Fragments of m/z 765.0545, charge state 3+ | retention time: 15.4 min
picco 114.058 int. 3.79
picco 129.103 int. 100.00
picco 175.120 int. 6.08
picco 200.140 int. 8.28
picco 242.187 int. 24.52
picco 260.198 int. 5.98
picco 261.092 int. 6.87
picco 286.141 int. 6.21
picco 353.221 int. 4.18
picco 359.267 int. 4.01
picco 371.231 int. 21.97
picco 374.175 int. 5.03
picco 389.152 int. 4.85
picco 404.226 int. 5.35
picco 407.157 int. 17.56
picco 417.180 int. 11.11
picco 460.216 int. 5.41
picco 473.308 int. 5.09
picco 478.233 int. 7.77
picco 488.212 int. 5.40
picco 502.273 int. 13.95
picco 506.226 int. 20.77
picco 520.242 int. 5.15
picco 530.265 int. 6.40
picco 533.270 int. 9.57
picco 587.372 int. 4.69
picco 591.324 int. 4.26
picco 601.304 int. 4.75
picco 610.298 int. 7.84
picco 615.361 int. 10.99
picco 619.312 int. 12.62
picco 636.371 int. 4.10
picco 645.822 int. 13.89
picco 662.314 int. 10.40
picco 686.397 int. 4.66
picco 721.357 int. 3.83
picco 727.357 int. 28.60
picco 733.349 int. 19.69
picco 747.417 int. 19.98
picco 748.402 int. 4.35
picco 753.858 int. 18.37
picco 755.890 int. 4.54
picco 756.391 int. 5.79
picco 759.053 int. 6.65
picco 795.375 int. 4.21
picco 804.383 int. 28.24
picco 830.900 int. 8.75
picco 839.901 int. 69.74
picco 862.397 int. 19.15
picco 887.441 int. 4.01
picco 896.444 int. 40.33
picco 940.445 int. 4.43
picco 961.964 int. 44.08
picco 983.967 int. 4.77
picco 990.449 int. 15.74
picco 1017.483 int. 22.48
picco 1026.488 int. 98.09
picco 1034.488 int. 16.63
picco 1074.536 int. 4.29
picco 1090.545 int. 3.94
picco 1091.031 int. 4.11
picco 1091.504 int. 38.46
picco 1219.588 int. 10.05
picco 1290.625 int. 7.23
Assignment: LKEMIATSEAKTQEAEEQTR
Conf.: firm
Calculated monoisotopic mass: 2292.1267 Da
Explained intensity: 68%
Backbone bonds with an ion: 17 of 19
Residues whose order the peaks leave open: S8-E9, Q18-T19
Marked peaks:
picco 114.058 int. 3.79 (n/a)
picco 129.103 int. 100.00 (n/a)
picco 175.120 int. 6.08 (y1)
picco 200.140 int. 8.28 (internal AK)
picco 242.187 int. 24.52 (b2)
picco 260.198 int. 5.98 (n/a)
picco 261.092 int. 6.87 (internal EM)
picco 286.141 int. 6.21 (n/a)
picco 353.221 int. 4.18 (b3-18)
picco 359.267 int. 4.01 (n/a)
picco 371.231 int. 21.97 (b3)
picco 374.175 int. 5.03 (internal EMI)
picco 389.152 int. 4.85 (n/a)
picco 404.226 int. 5.35 (y3)
picco 407.157 int. 17.56 (n/a)
picco 417.180 int. 11.11 (n/a)
picco 460.216 int. 5.41 (n/a)
picco 473.308 int. 5.09 (n/a)
picco 478.233 int. 7.77 (n/a)
picco 488.212 int. 5.40 (n/a)
picco 502.273 int. 13.95 (b4)
picco 506.226 int. 20.77 (n/a)
picco 520.242 int. 5.15 (n/a)
picco 530.265 int. 6.40 (n/a)
picco 533.270 int. 9.57 (y4)
picco 587.372 int. 4.69 (n/a)
picco 591.324 int. 4.26 (n/a)
picco 601.304 int. 4.75 (y10-18^2)
picco 610.298 int. 7.84 (y10^2)
picco 615.361 int. 10.99 (b5)
picco 619.312 int. 12.62 (n/a)
picco 636.371 int. 4.10 (n/a)
picco 645.822 int. 13.89 (y11^2)
picco 662.314 int. 10.40 (y5)
picco 686.397 int. 4.66 (b6)
picco 721.357 int. 3.83 (n/a)
picco 727.357 int. 28.60 (y19^3)
picco 733.349 int. 19.69 (y6)
picco 747.417 int. 19.98 (n/a)
picco 748.402 int. 4.35 (n/a)
picco 753.858 int. 18.37 (y13^2)
picco 755.890 int. 4.54 (n/a)
picco 756.391 int. 5.79 (n/a)
picco 759.053 int. 6.65 (precursor-18^3)
picco 795.375 int. 4.21 (y14-18^2)
picco 804.383 int. 28.24 (y14^2)
picco 830.900 int. 8.75 (y15-18^2)
picco 839.901 int. 69.74 (y15^2)
picco 862.397 int. 19.15 (y7)
picco 887.441 int. 4.01 (y16-18^2)
picco 896.444 int. 40.33 (y16^2)
picco 940.445 int. 4.43 (n/a)
picco 961.964 int. 44.08 (y17^2)
picco 983.967 int. 4.77 (n/a)
picco 990.449 int. 15.74 (y8)
picco 1017.483 int. 22.48 (y18-18^2)
picco 1026.488 int. 98.09 (y18^2)
picco 1034.488 int. 16.63 (n/a)
picco 1074.536 int. 4.29 (n/a)
picco 1090.545 int. 3.94 (y19^2)
picco 1091.031 int. 4.11 (n/a)
picco 1091.504 int. 38.46 (y9)
picco 1219.588 int. 10.05 (y10)
picco 1290.625 int. 7.23 (y11)

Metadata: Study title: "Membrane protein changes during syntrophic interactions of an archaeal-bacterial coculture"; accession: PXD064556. Species listed for the study: Nitratidesulfovibrio vulgaris str. Hildenborough and Methanococcus maripaludis S2. Sample details: material: whole cells; medium: CCMA medium, anaerobic, 37 °C; time: stationary phase. Digested with trypsin. MS/MS on Orbitrap Exploris 480, fragmentation by HCD.